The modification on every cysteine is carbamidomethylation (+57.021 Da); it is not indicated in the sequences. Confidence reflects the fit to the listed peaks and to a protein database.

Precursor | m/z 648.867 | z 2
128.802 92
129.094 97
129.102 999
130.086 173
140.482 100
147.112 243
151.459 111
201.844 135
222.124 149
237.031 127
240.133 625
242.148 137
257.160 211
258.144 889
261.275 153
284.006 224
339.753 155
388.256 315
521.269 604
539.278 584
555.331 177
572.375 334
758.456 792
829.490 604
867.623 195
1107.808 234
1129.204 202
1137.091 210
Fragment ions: [(129.102, "y1-H2O"), (130.086, "y1-NH3"), (147.112, "y1"), (242.148, "int. LQ"), (257.160, "y2-H2O"), (258.144, "y2-NH3"), (388.256, "y3"), (521.269, "b5-H2O"), (539.278, "b5"), (572.375, "y5"), (758.456, "y6"), (829.490, "y7")]
Matches:
#1 [Gln->pyro-Glu]-QVEKAWALLQK, 0.99
Molecular formula: C61H97N15O16
Share of listed intensity explained: 66%
Organism: Homo sapiens
Precursor neutral mass: 1295.719 Da

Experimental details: Sample species: Homo sapiens. The digestion used trypsin. The experiment used HCD for fragmentation.